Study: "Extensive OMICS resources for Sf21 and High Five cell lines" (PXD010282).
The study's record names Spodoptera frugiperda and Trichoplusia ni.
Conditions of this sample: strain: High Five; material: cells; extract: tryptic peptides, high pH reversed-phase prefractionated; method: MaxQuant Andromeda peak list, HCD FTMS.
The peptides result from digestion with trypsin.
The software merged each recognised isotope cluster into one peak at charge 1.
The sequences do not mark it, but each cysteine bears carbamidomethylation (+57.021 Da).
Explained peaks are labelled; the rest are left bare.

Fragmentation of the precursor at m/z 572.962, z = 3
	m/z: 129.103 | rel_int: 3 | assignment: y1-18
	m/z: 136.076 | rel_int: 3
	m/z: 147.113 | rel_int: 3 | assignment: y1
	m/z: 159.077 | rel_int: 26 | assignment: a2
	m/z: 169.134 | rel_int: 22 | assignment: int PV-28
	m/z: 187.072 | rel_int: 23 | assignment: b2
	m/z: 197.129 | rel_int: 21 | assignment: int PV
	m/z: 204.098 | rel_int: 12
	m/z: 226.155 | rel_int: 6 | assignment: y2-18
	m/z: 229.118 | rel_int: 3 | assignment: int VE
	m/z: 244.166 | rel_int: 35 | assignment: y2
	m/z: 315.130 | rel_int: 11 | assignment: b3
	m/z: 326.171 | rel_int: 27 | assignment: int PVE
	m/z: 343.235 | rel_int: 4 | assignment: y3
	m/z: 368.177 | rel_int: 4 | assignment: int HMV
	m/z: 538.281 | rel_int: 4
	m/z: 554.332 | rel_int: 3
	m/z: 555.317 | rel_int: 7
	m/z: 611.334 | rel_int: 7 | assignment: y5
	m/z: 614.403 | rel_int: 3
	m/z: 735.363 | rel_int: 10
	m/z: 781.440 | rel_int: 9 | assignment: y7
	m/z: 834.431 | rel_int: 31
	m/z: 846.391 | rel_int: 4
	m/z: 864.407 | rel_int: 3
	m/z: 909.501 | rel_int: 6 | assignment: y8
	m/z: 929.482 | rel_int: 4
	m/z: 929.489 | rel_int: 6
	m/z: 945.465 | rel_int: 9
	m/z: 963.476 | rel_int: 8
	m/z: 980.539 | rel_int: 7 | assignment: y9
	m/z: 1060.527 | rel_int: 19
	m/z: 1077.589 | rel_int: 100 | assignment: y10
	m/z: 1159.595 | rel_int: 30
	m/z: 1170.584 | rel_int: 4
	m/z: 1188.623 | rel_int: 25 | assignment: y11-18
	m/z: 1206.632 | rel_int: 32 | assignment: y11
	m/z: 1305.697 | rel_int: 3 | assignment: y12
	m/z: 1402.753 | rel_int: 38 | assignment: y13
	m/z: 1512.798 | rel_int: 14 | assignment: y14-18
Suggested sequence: DAQPVEPAQGLHMVPK, very high, 99%
Modifications: none | Formula: C75H121N21O23S | Explained intensity: 73% | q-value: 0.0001 | Organism: Trichoplusia ni | Neutral mass: 1715.864 Da | Order not shown by the fragments: D1-A2, G10-L11, H12-M13